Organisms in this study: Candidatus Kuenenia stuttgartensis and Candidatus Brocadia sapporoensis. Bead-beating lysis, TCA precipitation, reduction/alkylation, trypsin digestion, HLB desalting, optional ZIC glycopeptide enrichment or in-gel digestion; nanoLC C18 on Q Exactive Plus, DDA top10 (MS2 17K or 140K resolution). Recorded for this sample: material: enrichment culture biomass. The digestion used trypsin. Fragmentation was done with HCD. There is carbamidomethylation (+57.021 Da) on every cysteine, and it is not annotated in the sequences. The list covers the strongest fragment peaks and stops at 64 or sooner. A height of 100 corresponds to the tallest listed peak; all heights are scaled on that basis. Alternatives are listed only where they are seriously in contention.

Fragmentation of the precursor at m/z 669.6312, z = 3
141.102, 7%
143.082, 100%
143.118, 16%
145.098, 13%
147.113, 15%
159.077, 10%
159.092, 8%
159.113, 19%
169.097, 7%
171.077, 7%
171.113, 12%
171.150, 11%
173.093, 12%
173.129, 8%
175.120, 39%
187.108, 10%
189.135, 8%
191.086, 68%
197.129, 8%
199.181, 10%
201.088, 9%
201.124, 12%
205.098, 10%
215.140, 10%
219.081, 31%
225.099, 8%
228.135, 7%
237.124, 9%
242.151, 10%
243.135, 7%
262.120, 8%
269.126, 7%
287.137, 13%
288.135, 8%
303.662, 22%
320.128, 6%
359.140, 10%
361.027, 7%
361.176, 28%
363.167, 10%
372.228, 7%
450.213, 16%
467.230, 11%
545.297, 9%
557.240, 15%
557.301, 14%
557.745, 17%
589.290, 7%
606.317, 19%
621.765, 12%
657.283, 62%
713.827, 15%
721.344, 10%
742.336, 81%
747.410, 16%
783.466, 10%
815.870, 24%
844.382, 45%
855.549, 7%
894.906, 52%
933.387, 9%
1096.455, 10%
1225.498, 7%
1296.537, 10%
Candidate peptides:
#1 SMTGFGIAEYNDDRGSMR (prob. 99%)
Calculated monoisotopic mass: 2005.8622 Da
Precursor mass error: +4.8 ppm
Matched intensity: 65%
Backbone bonds with an ion: 12 of 17
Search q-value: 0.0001
Protein's organism: Kuenenia stuttgartiensis
Observed mass: 2005.872 Da
Order not shown by the fragments: S1-M2, Y10-D12, G15-M17
Matched peaks:
141.102, 7% unassigned
143.082, 100% unassigned
143.118, 16% internal-GI-CO
145.098, 13% unassigned
147.113, 15% unassigned
159.077, 10% internal-TG
159.092, 8% unassigned
159.113, 19% unassigned
169.097, 7% unassigned
171.077, 7% unassigned
171.113, 12% internal-GI
171.150, 11% unassigned
173.093, 12% internal-AE-CO
173.129, 8% unassigned
175.120, 39% y1
187.108, 10% unassigned
189.135, 8% unassigned
191.086, 68% a2
197.129, 8% unassigned
199.181, 10% unassigned
201.088, 9% internal-AE
201.124, 12% unassigned
205.098, 10% internal-GF
215.140, 10% unassigned
219.081, 31% b2
225.099, 8% unassigned
228.135, 7% unassigned
237.124, 9% unassigned
242.151, 10% internal-GIA
243.135, 7% unassigned
262.120, 8% internal-GFG
269.126, 7% unassigned
287.137, 13% unassigned
288.135, 8% unassigned
303.662, 22% y5++
320.128, 6% b3
359.140, 10% b4-H2O
361.027, 7% unassigned
361.176, 28% y6++
363.167, 10% internal-TGFG
372.228, 7% unassigned
450.213, 16% y4
467.230, 11% unassigned
545.297, 9% unassigned
557.240, 15% y9++
557.301, 14% unassigned
557.745, 17% y9++ isotope
589.290, 7% y5-NH3
606.317, 19% y5
621.765, 12% y10++
657.283, 62% y11++
713.827, 15% y12++
721.344, 10% y6
742.336, 81% y13++
747.410, 16% unassigned
783.466, 10% unassigned
815.870, 24% y14++
844.382, 45% y15++
855.549, 7% unassigned
894.906, 52% y16++
933.387, 9% y8-NH3
1096.455, 10% y9-NH3
1225.498, 7% y10-NH3
1296.537, 10% y11-NH3